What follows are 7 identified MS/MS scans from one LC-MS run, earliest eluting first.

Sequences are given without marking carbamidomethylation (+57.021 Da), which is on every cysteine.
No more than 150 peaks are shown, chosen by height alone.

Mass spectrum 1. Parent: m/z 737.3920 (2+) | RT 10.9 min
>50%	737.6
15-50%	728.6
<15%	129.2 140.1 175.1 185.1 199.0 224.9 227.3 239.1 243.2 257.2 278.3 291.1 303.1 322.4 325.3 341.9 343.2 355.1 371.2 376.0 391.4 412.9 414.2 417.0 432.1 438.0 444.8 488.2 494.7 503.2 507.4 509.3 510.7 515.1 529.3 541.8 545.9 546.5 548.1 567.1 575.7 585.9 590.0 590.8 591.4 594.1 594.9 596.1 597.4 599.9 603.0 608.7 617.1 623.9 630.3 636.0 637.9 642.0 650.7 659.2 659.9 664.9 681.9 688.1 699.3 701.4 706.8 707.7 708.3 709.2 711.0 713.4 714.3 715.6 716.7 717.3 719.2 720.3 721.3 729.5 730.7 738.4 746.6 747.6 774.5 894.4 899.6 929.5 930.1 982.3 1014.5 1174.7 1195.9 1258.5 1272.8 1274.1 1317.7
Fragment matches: y1 175.1 | y2 303.1 | y4 503.2 | y5 659.2 | y11 1317.7 | y3-H2O 414.2 | a1 129.2 | p-H2O²⁺ 728.6
Candidates, best first: {"RTVLEESRAEQR": 0.95}
Theoretical neutral mass: 1472.7696 Da
Bonds covered: 5 of 11
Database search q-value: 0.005

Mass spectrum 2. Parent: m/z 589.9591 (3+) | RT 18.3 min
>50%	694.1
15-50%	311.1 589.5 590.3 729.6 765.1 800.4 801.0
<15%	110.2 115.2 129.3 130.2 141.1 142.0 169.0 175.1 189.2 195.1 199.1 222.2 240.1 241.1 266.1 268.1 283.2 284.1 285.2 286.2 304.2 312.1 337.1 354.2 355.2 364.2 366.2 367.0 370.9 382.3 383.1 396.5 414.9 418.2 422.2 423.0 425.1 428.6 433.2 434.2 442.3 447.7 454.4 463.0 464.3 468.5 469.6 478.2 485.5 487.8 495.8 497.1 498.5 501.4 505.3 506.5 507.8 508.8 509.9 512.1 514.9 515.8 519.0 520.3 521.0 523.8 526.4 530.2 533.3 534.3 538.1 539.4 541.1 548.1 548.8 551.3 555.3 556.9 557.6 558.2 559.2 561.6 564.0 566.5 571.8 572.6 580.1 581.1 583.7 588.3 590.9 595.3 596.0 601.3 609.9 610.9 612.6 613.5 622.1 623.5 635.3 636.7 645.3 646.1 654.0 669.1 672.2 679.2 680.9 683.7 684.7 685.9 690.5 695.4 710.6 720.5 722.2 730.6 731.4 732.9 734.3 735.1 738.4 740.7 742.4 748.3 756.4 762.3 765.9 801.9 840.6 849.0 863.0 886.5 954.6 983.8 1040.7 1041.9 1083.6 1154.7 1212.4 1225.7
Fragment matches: y1 175.1 | y2 304.2 | y3 433.2 | y11²⁺ 609.9 | y12²⁺ 645.3 | y13²⁺ 694.1 | y14²⁺ 729.6 | y15²⁺ 765.1 | y16²⁺ 800.4 | y17²⁺ 849.0 | b2 169.0 | b3 240.1 | b4 311.1 | b5 382.3 | a2 141.1 | a4 283.2 | a5 354.2 | b5 M+1 383.1 | y3 M+1 434.2
Candidates, best first: {"APAAAPAPTTAGRSDEER": 0.99}
Theoretical neutral mass: 1766.8547 Da
Bonds covered: 10 of 17
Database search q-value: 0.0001

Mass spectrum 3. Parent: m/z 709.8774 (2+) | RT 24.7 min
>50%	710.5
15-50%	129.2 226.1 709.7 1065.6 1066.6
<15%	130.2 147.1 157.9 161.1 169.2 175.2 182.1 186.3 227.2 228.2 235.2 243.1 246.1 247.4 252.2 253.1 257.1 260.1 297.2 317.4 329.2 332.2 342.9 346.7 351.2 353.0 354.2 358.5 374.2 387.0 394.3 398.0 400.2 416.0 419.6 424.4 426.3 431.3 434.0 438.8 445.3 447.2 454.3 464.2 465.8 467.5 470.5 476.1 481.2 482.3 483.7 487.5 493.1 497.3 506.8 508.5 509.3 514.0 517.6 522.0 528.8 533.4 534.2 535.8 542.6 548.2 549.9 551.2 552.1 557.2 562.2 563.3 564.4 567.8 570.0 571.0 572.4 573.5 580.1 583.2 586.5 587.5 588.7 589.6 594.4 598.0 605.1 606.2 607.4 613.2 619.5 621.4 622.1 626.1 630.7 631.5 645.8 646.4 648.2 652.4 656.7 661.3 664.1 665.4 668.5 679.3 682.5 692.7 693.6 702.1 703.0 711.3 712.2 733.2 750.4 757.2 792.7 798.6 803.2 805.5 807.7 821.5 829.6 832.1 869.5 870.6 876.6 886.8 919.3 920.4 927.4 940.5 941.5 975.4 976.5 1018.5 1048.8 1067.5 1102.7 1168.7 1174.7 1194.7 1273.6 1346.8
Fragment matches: y1 147.1 | y2 246.1 | y10 1065.6 | y12²⁺ 645.8 | b3 226.1 | b4 354.2 | b7 621.4 | b11²⁺ 552.1 | y12-NH3 1273.6 | b2 or y1-H2O 129.2
Candidates, best first: {"GAPKPVASCAYAVK": 0.99}
Theoretical neutral mass: 1417.7388 Da
Bonds covered: 7 of 13
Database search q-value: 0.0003

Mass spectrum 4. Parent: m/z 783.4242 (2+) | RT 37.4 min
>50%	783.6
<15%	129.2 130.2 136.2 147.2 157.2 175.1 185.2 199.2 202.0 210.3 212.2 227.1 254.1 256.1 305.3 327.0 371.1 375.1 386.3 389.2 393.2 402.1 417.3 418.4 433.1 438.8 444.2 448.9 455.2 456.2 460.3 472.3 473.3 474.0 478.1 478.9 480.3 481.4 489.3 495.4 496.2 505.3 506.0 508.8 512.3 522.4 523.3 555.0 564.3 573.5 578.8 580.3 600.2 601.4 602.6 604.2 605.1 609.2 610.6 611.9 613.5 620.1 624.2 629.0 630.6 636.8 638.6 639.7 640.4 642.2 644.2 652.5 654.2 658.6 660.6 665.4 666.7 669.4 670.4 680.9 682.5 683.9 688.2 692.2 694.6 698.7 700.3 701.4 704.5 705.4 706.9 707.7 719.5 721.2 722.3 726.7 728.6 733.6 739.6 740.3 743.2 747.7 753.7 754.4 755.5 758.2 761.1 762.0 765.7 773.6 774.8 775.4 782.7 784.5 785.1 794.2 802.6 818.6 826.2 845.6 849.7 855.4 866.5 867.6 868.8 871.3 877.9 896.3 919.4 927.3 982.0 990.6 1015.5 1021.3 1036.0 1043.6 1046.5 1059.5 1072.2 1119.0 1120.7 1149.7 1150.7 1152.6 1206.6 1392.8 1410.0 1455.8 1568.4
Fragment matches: y1 175.1 | y4 417.3 | y7 700.3 | y10 1015.5 | b2 254.1 | b8 866.5 | b11 1149.7 | b12 1206.6 | y1-H2O 157.2 | y14-NH3 1392.8 | b7-H2O 733.6 | a1 129.2 | p-H2O²⁺ 774.8 | y4 M+1 418.4 | y7 M+1 701.4 | b8 M+1 867.6 | b11 M+1 1150.7
Candidates, best first: {"RPALIVTDPADGGQR": 0.98}
Theoretical neutral mass: 1564.8322 Da
Bonds covered: 6 of 14
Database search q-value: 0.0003

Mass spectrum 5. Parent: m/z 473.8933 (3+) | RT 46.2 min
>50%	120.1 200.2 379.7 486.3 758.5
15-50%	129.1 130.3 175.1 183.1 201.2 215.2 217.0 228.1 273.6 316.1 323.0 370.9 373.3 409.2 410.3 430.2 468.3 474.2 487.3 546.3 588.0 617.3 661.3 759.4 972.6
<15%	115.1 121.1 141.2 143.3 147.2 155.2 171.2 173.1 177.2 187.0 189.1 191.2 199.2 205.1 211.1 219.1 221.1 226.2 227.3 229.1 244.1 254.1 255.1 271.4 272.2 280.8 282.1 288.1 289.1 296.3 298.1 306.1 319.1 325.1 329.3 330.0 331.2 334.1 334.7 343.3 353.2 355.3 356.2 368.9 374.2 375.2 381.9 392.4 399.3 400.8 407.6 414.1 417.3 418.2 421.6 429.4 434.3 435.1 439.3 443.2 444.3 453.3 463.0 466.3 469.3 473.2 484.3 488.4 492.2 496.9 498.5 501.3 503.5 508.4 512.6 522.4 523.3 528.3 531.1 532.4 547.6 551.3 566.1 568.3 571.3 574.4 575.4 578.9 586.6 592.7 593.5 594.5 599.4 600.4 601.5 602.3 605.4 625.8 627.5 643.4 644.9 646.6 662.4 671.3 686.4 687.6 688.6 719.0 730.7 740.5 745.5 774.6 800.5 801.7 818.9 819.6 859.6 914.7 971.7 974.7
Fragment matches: y1 175.1 | y3 409.2 | y4 546.3 | y5 661.3 | y6 758.5 | y6²⁺ 379.7 | y7²⁺ 430.2 | y9²⁺ 532.4 | b2 228.1 | b4 414.1 | b2-NH3 211.1 | a2 200.2 | imm. F 120.1
Candidates, best first: {"NLEGFTPDHSFR": 0.99}
Theoretical neutral mass: 1418.6579 Da
Bonds covered: 9 of 11
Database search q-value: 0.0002

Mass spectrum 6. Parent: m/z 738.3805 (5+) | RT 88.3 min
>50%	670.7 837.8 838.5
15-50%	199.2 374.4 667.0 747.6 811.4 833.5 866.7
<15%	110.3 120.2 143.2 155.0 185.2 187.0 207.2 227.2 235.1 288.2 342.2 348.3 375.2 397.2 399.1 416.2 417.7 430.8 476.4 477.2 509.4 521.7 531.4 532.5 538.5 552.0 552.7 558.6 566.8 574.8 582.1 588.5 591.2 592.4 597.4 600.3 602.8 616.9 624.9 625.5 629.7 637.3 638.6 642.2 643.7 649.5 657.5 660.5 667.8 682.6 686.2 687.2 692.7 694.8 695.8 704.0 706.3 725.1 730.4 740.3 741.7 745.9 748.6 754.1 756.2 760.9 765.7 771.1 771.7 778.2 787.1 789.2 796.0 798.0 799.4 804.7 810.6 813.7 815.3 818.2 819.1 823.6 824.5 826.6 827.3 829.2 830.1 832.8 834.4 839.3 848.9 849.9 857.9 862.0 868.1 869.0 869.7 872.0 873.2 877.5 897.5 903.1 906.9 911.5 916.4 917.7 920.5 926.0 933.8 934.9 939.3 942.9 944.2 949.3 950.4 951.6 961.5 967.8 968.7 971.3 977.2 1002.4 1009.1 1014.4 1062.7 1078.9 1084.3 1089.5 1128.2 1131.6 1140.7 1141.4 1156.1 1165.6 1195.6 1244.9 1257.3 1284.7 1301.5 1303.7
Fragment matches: y2 288.2 | y3 416.2 | y4 531.4 | y6 747.6 | y6²⁺ 374.4 | y8 917.7 | y16²⁺ 903.1 | y28³⁺ 1084.3 | b2 227.2 | b3 342.2 | b6 649.5 | b9 1062.7 | b14²⁺ 813.7 | a2 199.2 | b21³⁺ or y22³⁺ 838.5 | imm. F 120.2 | y4 M+1 532.5 | y6 M+1 748.6
Candidates, best first: {"LLDPPLHEFLPHTDEEIREVMSATGISEDKIR": 0.99}
Theoretical neutral mass: 3686.8614 Da
Bonds covered: 12 of 31
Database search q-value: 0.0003

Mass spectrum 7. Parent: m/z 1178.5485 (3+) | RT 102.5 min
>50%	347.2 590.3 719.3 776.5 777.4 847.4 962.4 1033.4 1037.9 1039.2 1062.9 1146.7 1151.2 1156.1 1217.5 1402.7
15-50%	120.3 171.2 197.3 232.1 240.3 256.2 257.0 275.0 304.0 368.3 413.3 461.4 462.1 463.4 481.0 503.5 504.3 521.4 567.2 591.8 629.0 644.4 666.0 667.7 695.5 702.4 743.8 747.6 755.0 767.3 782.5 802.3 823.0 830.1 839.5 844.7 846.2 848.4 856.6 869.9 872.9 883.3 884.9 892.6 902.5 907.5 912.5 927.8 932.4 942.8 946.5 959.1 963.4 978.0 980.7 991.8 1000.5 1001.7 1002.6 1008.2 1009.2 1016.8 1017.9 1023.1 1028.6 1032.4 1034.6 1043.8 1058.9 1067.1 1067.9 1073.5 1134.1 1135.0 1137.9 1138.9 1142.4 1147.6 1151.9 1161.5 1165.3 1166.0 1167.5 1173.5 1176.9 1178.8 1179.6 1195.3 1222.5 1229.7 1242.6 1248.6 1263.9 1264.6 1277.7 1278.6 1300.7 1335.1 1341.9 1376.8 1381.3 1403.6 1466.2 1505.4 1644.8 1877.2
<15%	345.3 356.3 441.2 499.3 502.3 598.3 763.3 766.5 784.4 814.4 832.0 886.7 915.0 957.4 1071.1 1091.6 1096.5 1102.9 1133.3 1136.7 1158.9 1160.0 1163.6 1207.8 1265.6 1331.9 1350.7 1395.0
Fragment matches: y2 232.1 | y3 347.2 | y4 462.1 | y6 590.3 | y7 719.3 | y8 776.5 | y9 847.4 | y10 962.4 | y11 1033.4 | y13 1217.5 | y15 1402.7 | y18²⁺ 872.9 | y20²⁺ 957.4 | y28²⁺ 1466.2 | b10 1163.6 | b3-H2O 256.2 | b18-H2O²⁺ 1008.2 | b11 or b24-H2O²⁺ 1277.7 | y9 M+1 848.4 | y10 M+1 963.4 | y11 M+1 1034.6 | y15 M+1 1403.6
Candidates, best first: {"GESVTEREQFNLDDLGLEVGQALADAGEGADDRG": 0.99}
Theoretical neutral mass: 3532.6190 Da
Bonds covered: 15 of 33
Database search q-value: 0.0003

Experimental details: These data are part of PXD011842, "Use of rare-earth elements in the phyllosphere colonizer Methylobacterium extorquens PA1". The sample was taken from Methylorubrum extorquens PA1. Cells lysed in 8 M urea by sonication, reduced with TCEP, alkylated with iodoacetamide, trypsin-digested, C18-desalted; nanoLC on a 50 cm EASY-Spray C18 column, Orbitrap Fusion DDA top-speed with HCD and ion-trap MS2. Recorded for this sample: strain: PA1; material: bacterial cells. The peptides result from digestion with trypsin. Fragmentation was carried out by HCD, with Orbitrap Fusion as the instrument. Fragments were measured at unit resolution, so match them within 0.5 m/z.